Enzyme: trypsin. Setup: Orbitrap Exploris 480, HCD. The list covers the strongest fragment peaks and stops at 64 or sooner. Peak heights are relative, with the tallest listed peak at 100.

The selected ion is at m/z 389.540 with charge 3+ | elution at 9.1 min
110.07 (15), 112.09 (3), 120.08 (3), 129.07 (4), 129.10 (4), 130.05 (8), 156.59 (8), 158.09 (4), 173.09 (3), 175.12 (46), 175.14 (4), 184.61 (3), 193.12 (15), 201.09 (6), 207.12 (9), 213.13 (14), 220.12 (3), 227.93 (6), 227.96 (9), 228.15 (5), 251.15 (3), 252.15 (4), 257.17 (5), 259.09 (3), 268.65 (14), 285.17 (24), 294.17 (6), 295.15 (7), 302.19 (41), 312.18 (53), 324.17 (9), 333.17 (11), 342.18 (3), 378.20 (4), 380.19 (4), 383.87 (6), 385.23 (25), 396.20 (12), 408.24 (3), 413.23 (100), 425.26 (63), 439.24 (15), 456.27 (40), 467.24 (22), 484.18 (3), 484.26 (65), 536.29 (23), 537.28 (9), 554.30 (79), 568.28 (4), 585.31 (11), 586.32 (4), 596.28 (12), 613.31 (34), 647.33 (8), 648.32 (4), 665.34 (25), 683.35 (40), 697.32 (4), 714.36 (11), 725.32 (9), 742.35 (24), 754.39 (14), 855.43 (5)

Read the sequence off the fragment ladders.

The neutral mass calculated from the precursor m/z 389.540 and charge 3+ is 1165.598 Da.

y series from the C-terminal end, starting value H2O + H+ (19.018):
y1 175.12: +156.10 = R
y2 312.18: +137.06 = H
y3 425.26: +113.08 = L/I
y4 554.30: +129.04 = E
y5 683.35: +129.05 = E
y6 754.39: +71.04 = A
Mass difference, last y ion to MH+: 412.22 = a gap of unknown composition

b ladder as read from the N-terminus, with a proton (1.007) as the base:
b2 228.15: +227.14 = a gap that fits A + R, or L/I + N, or Q + V (order open)
b3 285.17: +57.02 = G
b4 413.23: +128.06 = Q
b5 484.26: +71.03 = A
b6 613.31: +129.05 = E
b7 742.35: +129.04 = E
b8 855.43: +113.08 = L/I
Last b -> MH+ - H2O (whole peptide): 293.16 = a gap that fits H + R (order open)

From these steps alone: [227.14]GQAEELHR. L is written for L/I.

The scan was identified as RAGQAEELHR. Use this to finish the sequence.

227.14 = RA (calculated 227.138)
Peptide mass: 1165.595 Da (calculated).

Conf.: 99%
Fragment ions: b4 = 413.23, y4 = 554.30, b5 = 484.26, y3 = 425.26, y2 = 312.18, y1 = 175.12, y5 = 683.35, a5 = 456.27, b6 = 613.31, y5-H2O = 665.34, a4 = 385.23, b3 = 285.17, b7 = 742.35, y4-H2O = 536.29, b5-NH3 = 467.24, immonium H = 110.07, y4-H2O^2+ = 268.65, y3^2+ = 213.13, y6 = 754.39, b4-NH3 = 396.20, b6-NH3 = 596.28, a7 = 714.36, y5-H2O^2+ = 333.17, b4^2+ = 207.12, b7-NH3 = 725.32, y4-NH3 = 537.28, y2^2+ = 156.59, y2-NH3 = 295.15, int(AE) = 201.09, precursor-NH3^3+ = 383.87, y2-H2O = 294.17, b8 = 855.43, a3 = 257.17, b2 = 228.15, y1-NH3 = 158.09, int(ELH) = 380.19, int(AG) = 129.07, immonium R-NH3 = 112.09, y3-NH3 = 408.24, int(AE-CO) = 173.09, y5^2+ = 342.18, int(LH) = 251.15, int(EE) = 259.09